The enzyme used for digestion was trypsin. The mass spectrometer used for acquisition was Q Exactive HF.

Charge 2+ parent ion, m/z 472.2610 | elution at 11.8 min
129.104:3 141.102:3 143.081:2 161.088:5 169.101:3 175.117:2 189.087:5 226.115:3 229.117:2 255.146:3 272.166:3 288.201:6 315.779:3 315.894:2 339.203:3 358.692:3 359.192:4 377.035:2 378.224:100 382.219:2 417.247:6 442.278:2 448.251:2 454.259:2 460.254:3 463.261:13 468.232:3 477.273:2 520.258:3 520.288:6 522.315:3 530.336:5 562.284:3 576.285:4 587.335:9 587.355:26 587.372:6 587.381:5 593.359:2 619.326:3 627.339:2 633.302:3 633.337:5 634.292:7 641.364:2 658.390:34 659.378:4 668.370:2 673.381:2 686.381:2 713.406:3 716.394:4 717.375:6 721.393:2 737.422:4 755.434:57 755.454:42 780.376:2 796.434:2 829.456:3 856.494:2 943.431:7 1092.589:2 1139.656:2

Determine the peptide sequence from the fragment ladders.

The precursor has m/z 472.2610 and charge 2+, which gives a neutral mass of 942.507 Da.

y series, C-terminal residue first, counted from water plus a proton (19.018):
y1 175.117: +156.099 = R
y2 288.201: +113.084 = L/I
y3 417.247: +129.046 = E
y4 530.336: +113.089 = L/I
y5 587.355: +57.019 = G
y6 658.390: +71.035 = A
y7 755.434: +97.044 = P
y8 856.494: +101.060 = T
From the end of the y ladder to the whole peptide (MH+): 87.02 = S

Match = STPAGIELR, mass (calc.) = 942.513 Da. Note that the steps do not separate L from I.

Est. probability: 99%
Annotation:
175.117	y1
189.087	b2
288.201	y2
339.203	int. PAGI
378.224	y7 2+
417.247	y3
463.261	precursor-H2O 2+
530.336	y4
587.355	y5
641.364	y6-NH3
658.390	y6
737.422	y7-H2O
755.434	y7
856.494	y8